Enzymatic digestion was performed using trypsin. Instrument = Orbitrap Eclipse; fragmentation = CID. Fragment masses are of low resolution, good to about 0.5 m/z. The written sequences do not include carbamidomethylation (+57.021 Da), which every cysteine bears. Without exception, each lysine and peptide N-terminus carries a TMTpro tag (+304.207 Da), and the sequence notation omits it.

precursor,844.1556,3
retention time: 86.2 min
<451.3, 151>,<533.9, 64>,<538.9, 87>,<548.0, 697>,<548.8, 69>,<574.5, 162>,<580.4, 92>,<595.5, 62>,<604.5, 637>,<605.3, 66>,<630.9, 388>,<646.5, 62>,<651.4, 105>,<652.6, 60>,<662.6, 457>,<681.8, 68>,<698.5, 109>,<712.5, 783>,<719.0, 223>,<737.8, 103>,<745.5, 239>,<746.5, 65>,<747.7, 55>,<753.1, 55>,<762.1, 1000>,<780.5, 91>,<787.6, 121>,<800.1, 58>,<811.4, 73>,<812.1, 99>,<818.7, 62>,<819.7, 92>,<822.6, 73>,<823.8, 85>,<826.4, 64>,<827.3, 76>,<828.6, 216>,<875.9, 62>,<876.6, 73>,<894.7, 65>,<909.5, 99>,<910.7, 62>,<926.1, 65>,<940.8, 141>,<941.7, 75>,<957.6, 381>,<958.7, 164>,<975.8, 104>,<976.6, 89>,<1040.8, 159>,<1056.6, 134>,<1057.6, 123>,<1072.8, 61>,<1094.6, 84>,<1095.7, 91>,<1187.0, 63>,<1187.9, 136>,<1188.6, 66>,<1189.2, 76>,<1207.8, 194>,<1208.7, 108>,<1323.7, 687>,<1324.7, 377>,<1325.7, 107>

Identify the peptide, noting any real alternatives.
IGNGVVIHLPGLFEEAEK
Conf.: very strong

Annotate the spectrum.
{"451.3": "y1", "580.4": "y2", "651.4": "y3", "780.5": "y4", "909.5": "y5", "1056.6": "y6", "1323.7": "y9", "662.6": "y9 2+", "719.0": "y10 2+", "787.6": "y11 2+", "646.5": "b4", "745.5": "b5", "957.6": "b7", "1094.6": "b8", "548.0": "b8 2+", "1207.8": "b9", "604.5": "b9 2+", "737.8": "b12 2+", "811.4": "b13 2+", "940.8": "b15 2+", "1040.8": "b17 2+", "595.5": "b9-H2O 2+", "746.5": "b5 isotope", "910.7": "y5 isotope", "958.7": "b7 isotope", "1208.7": "b9 isotope", "1324.7": "y9 isotope"}

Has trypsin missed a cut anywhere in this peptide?
There are none.

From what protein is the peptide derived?
Adenylosuccinate synthetase isozyme 2 (ADSS2, P30520), residues 95 to 112 (not unique: other genes encoding it, 1).

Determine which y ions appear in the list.
y1, y2, y3, y4, y5, y6, y9, y10 and y11.